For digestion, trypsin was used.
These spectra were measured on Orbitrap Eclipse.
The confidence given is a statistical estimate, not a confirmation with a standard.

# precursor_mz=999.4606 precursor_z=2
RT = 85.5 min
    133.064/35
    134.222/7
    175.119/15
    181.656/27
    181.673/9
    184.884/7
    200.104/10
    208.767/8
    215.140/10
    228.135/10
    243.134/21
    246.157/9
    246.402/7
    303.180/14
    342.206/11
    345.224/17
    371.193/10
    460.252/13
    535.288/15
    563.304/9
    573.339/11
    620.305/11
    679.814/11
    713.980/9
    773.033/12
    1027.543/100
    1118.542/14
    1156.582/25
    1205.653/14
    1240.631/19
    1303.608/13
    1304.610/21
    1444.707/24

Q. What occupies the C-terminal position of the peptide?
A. R, arginine.

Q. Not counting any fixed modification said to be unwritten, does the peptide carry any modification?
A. Yes, namely oxidation on M8.

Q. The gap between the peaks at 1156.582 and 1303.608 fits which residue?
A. The step is 147.026; methionine (M) with oxidation has residue mass 147.035 and matches it.

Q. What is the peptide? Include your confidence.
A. AQGSSTYM(+15.99)EPDEILDVAR
Match confidence: very strong, 99%

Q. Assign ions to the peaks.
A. 175.119 y1 | 200.104 b2 | 246.157 y2 | 345.224 y3 | 460.252 y4 | 573.339 y5 | 1027.543 y9 | 1156.582 y10 | 1303.608 y11 | 1304.610 y11 13C

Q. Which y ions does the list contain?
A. y1, y2, y3, y4, y5, y9, y10 and y11.

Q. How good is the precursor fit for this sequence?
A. The m/z calculates to 999.4597, so the error is +0.9 ppm.